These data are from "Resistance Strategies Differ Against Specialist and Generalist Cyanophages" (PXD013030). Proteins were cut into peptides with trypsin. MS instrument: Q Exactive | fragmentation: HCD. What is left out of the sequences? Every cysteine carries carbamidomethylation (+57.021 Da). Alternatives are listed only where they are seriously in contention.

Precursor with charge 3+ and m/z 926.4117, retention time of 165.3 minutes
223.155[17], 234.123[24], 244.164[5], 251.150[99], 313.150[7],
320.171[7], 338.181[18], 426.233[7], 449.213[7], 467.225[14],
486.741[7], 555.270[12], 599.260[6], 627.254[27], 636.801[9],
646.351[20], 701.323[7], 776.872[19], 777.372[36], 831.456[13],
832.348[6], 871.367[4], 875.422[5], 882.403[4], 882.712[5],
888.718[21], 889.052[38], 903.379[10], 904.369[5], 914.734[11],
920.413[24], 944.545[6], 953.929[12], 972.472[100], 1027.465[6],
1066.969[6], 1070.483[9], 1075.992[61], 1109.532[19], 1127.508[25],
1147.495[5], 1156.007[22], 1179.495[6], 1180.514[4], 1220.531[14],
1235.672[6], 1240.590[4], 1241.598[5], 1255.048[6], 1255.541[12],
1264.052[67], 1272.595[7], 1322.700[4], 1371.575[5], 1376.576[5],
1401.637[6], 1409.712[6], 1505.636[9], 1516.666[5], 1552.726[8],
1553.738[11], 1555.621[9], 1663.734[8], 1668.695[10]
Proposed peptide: LHSECPFGSVFDEYHPNDSAALER (99%)
Formula: C121H173N33O41S
Calculated monoisotopic mass: 2776.2187 Da
Precursor mass error: -2.0 ppm
Intensity explained: 73%
Observed mass: 2776.213 Da
Order not shown by the fragments: G8-V10, N17-D18, S19-R24
Matched peaks: y6 = 646.351; y8 = 875.422; y9 = 972.472; y9++ = 486.741; y10 = 1109.532; y10++ = 555.270; y11 = 1272.595; y11++ = 636.801; y12 = 1401.637; y12++ = 701.323; y13 = 1516.666; y14 = 1663.734; y17++ = 953.929; y18++ = 1027.465; y19++ = 1075.992; y20++ = 1156.007; y21++ = 1220.531; y22++ = 1264.052; y23+++ = 888.718; b2 = 251.150; b3 = 338.181; b4 = 467.225; b5 = 627.254; b13 = 1505.636; b14 = 1668.695; b15++ = 903.379; y20-NH3++ = 1147.495; y22-H2O++ = 1255.048; y22-NH3++ = 1255.541; b3-H2O = 320.171; b4-H2O = 449.213; a2 = 223.155; a5 = 599.260; precursor-H2O+++ = 920.413; y23+++ M+1 = 889.052